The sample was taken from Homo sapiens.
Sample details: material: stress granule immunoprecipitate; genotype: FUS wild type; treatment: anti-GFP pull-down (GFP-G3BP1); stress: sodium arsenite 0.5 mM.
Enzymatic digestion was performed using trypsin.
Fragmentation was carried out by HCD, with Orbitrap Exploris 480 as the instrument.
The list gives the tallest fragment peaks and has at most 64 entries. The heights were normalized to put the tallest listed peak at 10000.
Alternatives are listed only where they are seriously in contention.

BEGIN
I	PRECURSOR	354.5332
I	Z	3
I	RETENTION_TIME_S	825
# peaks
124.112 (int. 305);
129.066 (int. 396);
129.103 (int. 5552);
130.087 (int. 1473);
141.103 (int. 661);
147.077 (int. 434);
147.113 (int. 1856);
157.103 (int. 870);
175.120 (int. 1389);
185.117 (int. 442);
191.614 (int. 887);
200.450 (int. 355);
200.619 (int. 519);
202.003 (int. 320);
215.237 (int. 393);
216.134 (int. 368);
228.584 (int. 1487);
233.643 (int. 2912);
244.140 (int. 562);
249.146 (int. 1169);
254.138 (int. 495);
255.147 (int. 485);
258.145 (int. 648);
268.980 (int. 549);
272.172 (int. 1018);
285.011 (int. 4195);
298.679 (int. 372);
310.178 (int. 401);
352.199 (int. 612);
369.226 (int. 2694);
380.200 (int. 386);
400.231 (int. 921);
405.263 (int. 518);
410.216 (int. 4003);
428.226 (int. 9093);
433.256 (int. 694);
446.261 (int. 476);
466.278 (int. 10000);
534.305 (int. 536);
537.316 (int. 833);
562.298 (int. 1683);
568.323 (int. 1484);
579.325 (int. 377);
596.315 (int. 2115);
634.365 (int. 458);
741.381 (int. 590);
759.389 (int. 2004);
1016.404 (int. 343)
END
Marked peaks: 175.120 [y1]; 272.172 [y2]; 369.226 [y3]; 185.117 [y3++]; 466.278 [y4]; 233.643 [y4++]; 537.316 [y5]; 634.365 [y6]; 244.140 [b2]; 428.226 [b4]; 596.315 [b6]; 255.147 [y2-NH3]; 352.199 [y3-NH3]; 410.216 [b4-H2O]; 254.138 [b5-H2O++]; 400.231 [a4]; 568.323 [a6]
Interpretation: RSPSPAPPPR 99%
Molecular formula: C46H76N16O13
Mass error: -0.0 ppm
Intensity explained: 56%
Protein match: Serine/arginine repetitive matrix protein 1 (SRRM1, Q8IYB3)
Residues: 559-568
Observed mass: 1060.578 Da